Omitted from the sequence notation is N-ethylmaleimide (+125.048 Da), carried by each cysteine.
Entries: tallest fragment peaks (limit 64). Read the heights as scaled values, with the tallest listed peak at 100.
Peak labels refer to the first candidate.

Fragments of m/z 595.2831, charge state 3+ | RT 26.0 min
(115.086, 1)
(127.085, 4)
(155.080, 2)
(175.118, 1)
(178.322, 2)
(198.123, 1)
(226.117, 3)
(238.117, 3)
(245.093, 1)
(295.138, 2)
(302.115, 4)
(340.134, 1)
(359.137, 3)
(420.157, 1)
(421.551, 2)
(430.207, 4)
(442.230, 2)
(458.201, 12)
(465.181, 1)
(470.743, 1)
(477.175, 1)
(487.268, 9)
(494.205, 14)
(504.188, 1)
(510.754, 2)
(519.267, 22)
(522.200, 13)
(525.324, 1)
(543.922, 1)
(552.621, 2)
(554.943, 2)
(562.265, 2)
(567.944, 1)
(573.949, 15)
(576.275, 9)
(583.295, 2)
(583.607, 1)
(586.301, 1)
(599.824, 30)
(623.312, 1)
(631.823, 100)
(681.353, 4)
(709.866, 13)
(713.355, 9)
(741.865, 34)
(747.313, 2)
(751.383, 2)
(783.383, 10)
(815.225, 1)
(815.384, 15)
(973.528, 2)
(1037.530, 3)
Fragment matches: 175.118: y1 +R, 525.324: y4 +PRP, 442.230: y8²⁺, 470.743: y9²⁺ +G, 1037.530: y10 +P, 519.267: y10²⁺, 583.295: y11²⁺ +Q, 631.823: y12²⁺ +P, 713.355: y13²⁺ +Y, 741.865: y14²⁺ +G, 815.384: y15²⁺ +M(+15.99), 543.922: y15³⁺, 576.275: y16³⁺ +P, 155.080: b2 +GP, 302.115: b3 +M(+15.99), 359.137: b4 +G, 522.200: b5 +Y, 747.313: b7 +PQ, 973.528: y10-CH4SO, 487.268: y10-CH4SO²⁺, 510.754: y10-NH3²⁺, 599.824: y12-CH4SO²⁺, 623.312: y12-NH3²⁺, 681.353: y13-CH4SO²⁺, 709.866: y14-CH4SO²⁺, 783.383: y15-CH4SO²⁺, 238.117: b3-CH4SO, 295.138: b4-CH4SO, 458.201: b5-CH4SO, 504.188: b5-H2O, 127.085: a2, 494.205: a5, 573.949: p-CH4SO³⁺, 198.123: internal-PQ-CO, 226.117: internal-PQ, 245.093: internal-PM(+15.99), 465.181: internal-PM(+15.99)GY
Top candidate: GPM(+15.99)GYPQPGPGGM(+15.99)PRPR
Conf.: 99%
Modifications: oxidation on M3 and oxidation on M13 | Elemental formula: C76H118N24O22S2 | Theoretical neutral mass: 1782.8294 Da | Precursor error: -1.1 ppm | Cleavages seen: 11 of 16 | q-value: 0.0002

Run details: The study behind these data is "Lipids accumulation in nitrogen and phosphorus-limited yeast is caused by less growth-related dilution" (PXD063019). The study covers Yarrowia lipolytica and Rhodotorula toruloides. The sample: strain: IFO0880; material: cells; method: label-free data-dependent acquisition, Orbitrap Fusion Lumos. The proteins were cleaved with trypsin. Precursors were fragmented using HCD.